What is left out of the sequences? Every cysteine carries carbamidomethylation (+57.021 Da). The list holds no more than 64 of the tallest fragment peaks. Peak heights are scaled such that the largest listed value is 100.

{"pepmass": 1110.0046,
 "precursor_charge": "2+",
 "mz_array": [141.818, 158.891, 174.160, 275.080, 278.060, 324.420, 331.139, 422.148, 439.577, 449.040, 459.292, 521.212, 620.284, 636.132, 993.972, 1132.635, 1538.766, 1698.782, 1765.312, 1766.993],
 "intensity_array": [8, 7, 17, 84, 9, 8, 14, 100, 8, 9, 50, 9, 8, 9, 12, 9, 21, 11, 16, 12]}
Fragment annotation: 459.292 is y4 | 1538.766 is y13 | 1698.782 is y14 +C | 275.080 is b2 +NC | 422.148 is b3 +F | 521.212 is b4 +V
Putative IDs:
#1 NCFVCTDYDEETLIALQK [0.90]
Theoretical neutral mass: 2217.9922 Da | Precursor error: +1.1 ppm | Matched intensity: 65% | Bond coverage: 5 of 17 | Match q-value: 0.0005

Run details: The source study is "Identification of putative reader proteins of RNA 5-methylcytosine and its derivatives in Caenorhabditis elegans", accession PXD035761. Biological source: Caenorhabditis elegans. The sample: material: whole worm lysate, RNA bait pulldown; time: gravid adult; medium: NGM plates with E. coli HB101. The peptides come from proteins digested with trypsin. Measurements were performed with Q Exactive as the instrument. Fragment m/z values are singly charged equivalents where a charge could be assigned, and as recorded otherwise.